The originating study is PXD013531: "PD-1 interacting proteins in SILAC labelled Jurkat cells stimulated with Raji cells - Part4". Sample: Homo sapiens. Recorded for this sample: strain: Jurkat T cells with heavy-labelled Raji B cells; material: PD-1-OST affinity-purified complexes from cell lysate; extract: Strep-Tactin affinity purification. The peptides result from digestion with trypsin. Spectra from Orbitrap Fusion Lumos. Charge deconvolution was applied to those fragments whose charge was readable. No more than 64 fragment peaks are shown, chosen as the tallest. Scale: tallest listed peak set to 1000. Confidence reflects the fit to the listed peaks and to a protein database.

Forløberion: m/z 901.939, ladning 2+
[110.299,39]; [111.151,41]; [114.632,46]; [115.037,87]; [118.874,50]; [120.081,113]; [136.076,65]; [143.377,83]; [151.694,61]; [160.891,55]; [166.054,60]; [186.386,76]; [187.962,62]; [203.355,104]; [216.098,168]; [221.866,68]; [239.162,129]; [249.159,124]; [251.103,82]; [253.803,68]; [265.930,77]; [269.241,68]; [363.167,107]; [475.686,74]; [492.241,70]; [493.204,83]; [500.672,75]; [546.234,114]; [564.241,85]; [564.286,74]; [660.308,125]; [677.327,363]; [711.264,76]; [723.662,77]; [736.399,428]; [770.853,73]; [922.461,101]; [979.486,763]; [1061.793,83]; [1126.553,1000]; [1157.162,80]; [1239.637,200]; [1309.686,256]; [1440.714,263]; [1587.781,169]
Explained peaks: 736.399 is y6 | 922.461 is y8 +GE | 979.486 is y9 +G | 1126.553 is y10 +F | 1239.637 is y11 +L | 1440.714 is y13 +SN | 1587.781 is y14 +F | 216.098 is b2 +(cam)-SA | 363.167 is b3 +F | 564.241 is b5 +SN | 677.327 is b6 +L | 546.234 is b5-H2O | 251.103 is SY internal | 120.081 is imm F | 136.076 is imm Y
Best match: (cam)-SAFSNLFGGEPLSYTR [doubtful, 35%]
Measured neutral mass: 1801.863 Da